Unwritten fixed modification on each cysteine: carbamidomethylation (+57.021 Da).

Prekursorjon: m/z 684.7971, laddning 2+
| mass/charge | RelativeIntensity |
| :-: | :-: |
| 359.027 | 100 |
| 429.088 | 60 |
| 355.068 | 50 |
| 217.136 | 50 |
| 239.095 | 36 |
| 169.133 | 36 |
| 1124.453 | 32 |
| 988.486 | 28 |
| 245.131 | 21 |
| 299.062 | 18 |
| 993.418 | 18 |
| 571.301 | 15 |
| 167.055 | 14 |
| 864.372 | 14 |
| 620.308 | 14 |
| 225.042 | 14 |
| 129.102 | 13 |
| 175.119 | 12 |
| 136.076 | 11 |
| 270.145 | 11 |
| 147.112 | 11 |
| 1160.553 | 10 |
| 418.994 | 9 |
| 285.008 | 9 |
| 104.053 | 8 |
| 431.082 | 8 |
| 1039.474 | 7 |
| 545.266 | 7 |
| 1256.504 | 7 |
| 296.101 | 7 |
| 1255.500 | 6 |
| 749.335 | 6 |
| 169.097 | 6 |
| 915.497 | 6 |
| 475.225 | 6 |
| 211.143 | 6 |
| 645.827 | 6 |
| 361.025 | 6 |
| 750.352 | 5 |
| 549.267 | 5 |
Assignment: IMMEDEACELK
Match confidence: high, 99%
Runners-up: n/a
Modifications: only the fixed ones; Bonds covered: 7 of 10; From protein: Glyceraldehyde 3-phosphate dehydrogenase NAD(P) binding domain-containing protein (CAUS1442_LOCUS11046, A0A7R9WYB6); Protein's organism: Craspedostauros australis; Observed mass: 1367.580 Da
Peak identities: 147.112: y1 | 549.267: y4 | 620.308: y5 | 864.372: y7 | 993.418: y8 | 1124.453: y9 | 1255.500: y10 | 245.131: b2 | 129.102: y1-18 | 217.136: a2 | 104.053: imm M | 1256.504: y10 isotope

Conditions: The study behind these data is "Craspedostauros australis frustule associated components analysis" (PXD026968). Species sampled: Craspedostauros australis. Proteomic characterization of frustule associated components (FACs) from the fouling diatom Craspedostauros australis, to identify the polypeptide (caFAP1) that forms the cell wall coating. Anion-exchange purified FACs were analysed as gel bands, and the whole urea/DTT cell wall extract was analysed in gel pieces. Urea/DTT frustule extract or anion-exchange purified FACs run on 6% SDS-PAGE, bands or gel pieces excised, in-gel trypsin digest; nanoLC C18 (30 or 90 min gradient) on Q Exactive HF, DDA. Sample details: material: frustule (cell wall) extract. Proteins were proteolysed with trypsin. Acquired on Q Exactive HF.